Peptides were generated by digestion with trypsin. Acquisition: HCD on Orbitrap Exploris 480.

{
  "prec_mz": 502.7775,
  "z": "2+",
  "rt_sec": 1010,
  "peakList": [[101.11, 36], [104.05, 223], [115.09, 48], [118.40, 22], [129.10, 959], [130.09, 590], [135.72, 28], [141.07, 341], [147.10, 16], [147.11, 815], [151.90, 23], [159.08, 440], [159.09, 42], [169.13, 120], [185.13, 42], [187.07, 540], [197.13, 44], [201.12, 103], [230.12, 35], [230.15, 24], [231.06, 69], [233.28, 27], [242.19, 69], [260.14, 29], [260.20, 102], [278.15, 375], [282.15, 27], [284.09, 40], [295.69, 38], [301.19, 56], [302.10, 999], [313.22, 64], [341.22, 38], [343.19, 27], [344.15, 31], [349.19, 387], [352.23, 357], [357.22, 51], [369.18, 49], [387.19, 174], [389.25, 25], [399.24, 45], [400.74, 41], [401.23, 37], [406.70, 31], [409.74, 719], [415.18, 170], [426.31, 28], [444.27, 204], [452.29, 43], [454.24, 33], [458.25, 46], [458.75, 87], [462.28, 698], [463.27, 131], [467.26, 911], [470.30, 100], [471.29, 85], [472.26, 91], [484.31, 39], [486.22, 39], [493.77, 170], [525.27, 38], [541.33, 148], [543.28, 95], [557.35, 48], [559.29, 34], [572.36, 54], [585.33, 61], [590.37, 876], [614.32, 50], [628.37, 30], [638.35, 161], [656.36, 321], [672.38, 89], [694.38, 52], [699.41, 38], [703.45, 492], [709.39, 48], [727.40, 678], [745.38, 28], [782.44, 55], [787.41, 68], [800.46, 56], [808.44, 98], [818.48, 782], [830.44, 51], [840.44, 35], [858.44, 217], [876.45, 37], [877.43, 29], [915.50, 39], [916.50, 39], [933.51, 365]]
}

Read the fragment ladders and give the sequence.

The precursor, m/z 502.7775 with charge state 2+, has neutral mass 1003.540 Da.

Take water plus a proton (19.018) as the start and read the y series from the C-terminus:
y1 147.11: +128.09 = K
y2 278.15: +131.04 = M
y3 349.19: +71.04 = A
y4 462.28: +113.09 = L/I
y5 590.37: +128.09 = K
y6 703.45: +113.08 = L/I
y7 818.48: +115.03 = D
y8 933.51: +115.03 = D
Whole peptide (MH+) minus the last y ion: 71.04 = A

Series: b; read from: N-terminus; start: a proton (1.007):
b 187.07: +186.06 = a gap that may be W, or A + D, or E + G (this step gives no order)
b 302.10: +115.03 = D
b 415.18: +113.08 = L/I
b 543.28: +128.10 = K
b 656.36: +113.08 = L/I
b 727.40: +71.04 = A
b 858.44: +131.04 = M
Delta mass, final b ion to full peptide (MH+ minus water): 128.10 = K

ADDLKLAMK, calculated mass 1003.537 Da, is the peptide that was matched. The mass differences alone cannot distinguish L from I.

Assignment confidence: 99%
Identified fragments: b3 (302.10); y1-H2O (129.10); y8²⁺ (467.26); y5 (590.37); y1 (147.11); y7 (818.48); y7²⁺ (409.74); y4 (462.28); b7 (727.40); y1-NH3 (130.09); b2 (187.07); y6 (703.45); a2 (159.08); y3 (349.19); y2 (278.15); y8 (933.51); y6²⁺ (352.23); b6 (656.36); imm. M (104.05); b8 (858.44); y4-H2O (444.27); a4 (387.19); b4 (415.18); b6-H2O (638.35); DLKL internal (470.30); b5 (543.28); y8-NH3²⁺ (458.75); LK internal (242.19); DD internal (231.06); KLA internal (313.22); DLK internal (357.22); a8 (830.44); b7-H2O (709.39); y8-H2O²⁺ (458.25); LA internal (185.13); y7-H2O²⁺ (400.74); b3-H2O (284.09); y8-H2O M+1 (916.50); y8-H2O (915.50); b5-H2O (525.27); a7 (699.41); y5²⁺ (295.69); y7-NH3²⁺ (401.23); imm. K (101.11); DDL internal (344.15); a6 (628.37); y2-H2O (260.14); LKLA internal (426.31)